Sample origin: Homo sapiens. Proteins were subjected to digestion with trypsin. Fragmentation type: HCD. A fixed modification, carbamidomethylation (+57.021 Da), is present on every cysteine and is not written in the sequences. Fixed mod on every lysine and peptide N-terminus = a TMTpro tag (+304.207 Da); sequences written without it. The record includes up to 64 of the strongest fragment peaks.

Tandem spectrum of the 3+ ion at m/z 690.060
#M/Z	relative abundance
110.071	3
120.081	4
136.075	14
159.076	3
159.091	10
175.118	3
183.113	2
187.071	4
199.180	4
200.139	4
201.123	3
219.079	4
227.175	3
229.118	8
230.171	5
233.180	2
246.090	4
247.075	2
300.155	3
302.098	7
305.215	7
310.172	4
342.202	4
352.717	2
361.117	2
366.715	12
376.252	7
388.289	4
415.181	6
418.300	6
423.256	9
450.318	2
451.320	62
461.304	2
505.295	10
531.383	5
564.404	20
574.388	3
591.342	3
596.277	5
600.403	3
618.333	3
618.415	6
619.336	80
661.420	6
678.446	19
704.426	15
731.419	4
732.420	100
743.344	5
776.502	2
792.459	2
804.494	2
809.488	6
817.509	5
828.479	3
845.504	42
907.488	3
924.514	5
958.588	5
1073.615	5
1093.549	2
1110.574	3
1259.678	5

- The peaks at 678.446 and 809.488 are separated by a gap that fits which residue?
  With a residue mass of 131.040, methionine (M) matches the gap of 131.042.

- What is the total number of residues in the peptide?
  The peptide is 13 residues long.

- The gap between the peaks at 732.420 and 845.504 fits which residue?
  The difference is 113.084, which corresponds to leucine or isoleucine (L/I), residue mass 113.084.

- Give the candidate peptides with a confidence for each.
  AENLLLDADMNIK (99%)

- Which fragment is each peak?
  732.420 → b4+
619.336 → b3+
451.320 → y1+
845.504 → b5+
564.404 → y2+
678.446 → y3+
704.426 → a4+
505.295 → b2+
229.118 → int LD
376.252 → b1+
302.098 → int DAD
305.215 → tag ion
415.181 → int LDAD
661.420 → y3-NH3+
809.488 → y4+
924.514 → y5+
958.588 → b6+
1073.615 → b7+
1259.678 → b9+
817.509 → a5+
187.071 → int DA
246.090 → int MN
342.202 → int LLD
219.079 → int DM-CO
199.180 → int LL-CO
159.076 → int DA-CO
591.342 → a3+
828.479 → b5-NH3+
227.175 → int LL
1110.574 → y7+
300.155 → int LDA
201.123 → int LD-CO
907.488 → y5-NH3+
792.459 → y4-NH3+
361.117 → int DMN
247.075 → int DM
1093.549 → y7-NH3+
Another precursor seems to contribute: LISWYDNEFGYSNR, charge 3, m/z 690.01; its peaks: y1+ 175.118, b2+ 531.383, y5+ 596.277, b3+ 618.415, y6+ 743.344, b4+ 804.494